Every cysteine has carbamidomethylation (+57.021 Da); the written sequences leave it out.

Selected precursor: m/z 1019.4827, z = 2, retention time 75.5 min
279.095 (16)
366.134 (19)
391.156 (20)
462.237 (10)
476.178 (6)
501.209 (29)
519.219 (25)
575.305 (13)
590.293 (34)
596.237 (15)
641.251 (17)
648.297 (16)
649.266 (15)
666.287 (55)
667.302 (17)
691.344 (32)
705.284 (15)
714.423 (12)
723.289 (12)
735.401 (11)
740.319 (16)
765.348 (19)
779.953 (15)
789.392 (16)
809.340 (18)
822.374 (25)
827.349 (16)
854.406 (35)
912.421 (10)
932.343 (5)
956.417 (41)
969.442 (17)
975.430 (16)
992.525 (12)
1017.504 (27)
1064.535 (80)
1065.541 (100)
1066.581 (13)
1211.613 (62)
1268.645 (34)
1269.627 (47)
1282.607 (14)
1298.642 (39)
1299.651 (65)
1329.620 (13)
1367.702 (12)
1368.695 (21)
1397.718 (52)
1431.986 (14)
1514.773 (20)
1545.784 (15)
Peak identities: b2 (279.095) | b3 (366.134) | internal-SQFV (462.237) | b4-H2O (476.178) | y4 (590.293) | b5 (641.251) | y5 (691.344) | b6-NH3 (723.289) | b6 (740.319) | internal-PIYTWQ (789.392) | b7-H2O (809.340) | b7 (827.349) | y6 (854.406) | b8-H2O (956.417) | y8 (1064.535) | y8 isotope (1065.541) | y9 (1211.613) | y10 (1298.642) | b11-H2O (1329.620) | y11 (1397.718)
Shortlist:
- N(deam)YSQFVSFPIYTWQEK, probability 95%
Mods: deamidation on N1; Monoisotopic mass: 2036.9520 Da; Intensity explained: 50%; Bond coverage: 9 of 15; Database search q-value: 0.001

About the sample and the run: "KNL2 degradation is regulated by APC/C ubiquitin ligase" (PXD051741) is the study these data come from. The origin of the sample is Arabidopsis thaliana. The proteins were cleaved with trypsin. Instrument | maXis.